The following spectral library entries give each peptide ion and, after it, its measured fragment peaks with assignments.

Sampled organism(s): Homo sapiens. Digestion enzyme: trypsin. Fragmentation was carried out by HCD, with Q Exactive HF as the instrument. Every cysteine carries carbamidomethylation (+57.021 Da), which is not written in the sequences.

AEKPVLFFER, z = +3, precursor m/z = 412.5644
  Masse 120.081 Int. 100 <immonium F>
  Masse 129.102 Int. 26
  Masse 130.065 Int. 3
  Masse 130.086 Int. 5
  Masse 136.076 Int. 10
  Masse 147.113 Int. 6
  Masse 157.134 Int. 3
  Masse 158.093 Int. 4 <y1-NH3>
  Masse 169.133 Int. 7 <int(PV-CO)>
  Masse 173.092 Int. 7 <a2>
  Masse 173.128 Int. 8
  Masse 175.119 Int. 24 <y1>
  Masse 183.150 Int. 3
  Masse 197.128 Int. 6 <int(PV)>
  Masse 199.181 Int. 4
  Masse 201.087 Int. 6 <b2>
  Masse 201.123 Int. 3
  Masse 211.145 Int. 3
  Masse 221.129 Int. 4
  Masse 225.044 Int. 3
  Masse 226.119 Int. 3 <y3++>
  Masse 227.059 Int. 3
  Masse 231.054 Int. 5
  Masse 233.166 Int. 3
  Masse 234.145 Int. 6
  Masse 240.135 Int. 3
  Masse 243.054 Int. 6
  Masse 249.124 Int. 6 <int(FE-CO)>
  Masse 249.158 Int. 7
  Masse 255.091 Int. 3
  Masse 257.070 Int. 7
  Masse 257.124 Int. 3
  Masse 260.197 Int. 3
  Masse 261.101 Int. 3
  Masse 265.108 Int. 3
  Masse 267.150 Int. 4
  Masse 277.120 Int. 4 <int(FE)>
  Masse 283.189 Int. 6
  Masse 287.136 Int. 4 <y2-NH3>
  Masse 297.228 Int. 3
  Masse 304.162 Int. 11 <y2>
  Masse 310.213 Int. 4 <int(PVL)>
  Masse 321.664 Int. 3
  Masse 325.224 Int. 7 <int(KPV)>
  Masse 331.117 Int. 6
  Masse 349.129 Int. 7
  Masse 352.143 Int. 3
  Masse 352.788 Int. 4
  Masse 358.127 Int. 5
  Masse 358.461 Int. 5
  Masse 375.199 Int. 3
  Masse 394.189 Int. 4
  Masse 395.137 Int. 4
  Masse 438.308 Int. 5 <int(KPVL)>
  Masse 451.230 Int. 32 <y3>
  Masse 476.246 Int. 3
  Masse 482.261 Int. 4
  Masse 507.292 Int. 3 <b5-H2O>
  Masse 525.302 Int. 10 <b5>
  Masse 577.295 Int. 6
  Masse 598.299 Int. 32 <y4>
  Masse 638.386 Int. 7 <b6>
  Masse 711.384 Int. 5 <y5>
  Masse 907.504 Int. 6 <y7>
Confidence in the match: 0.99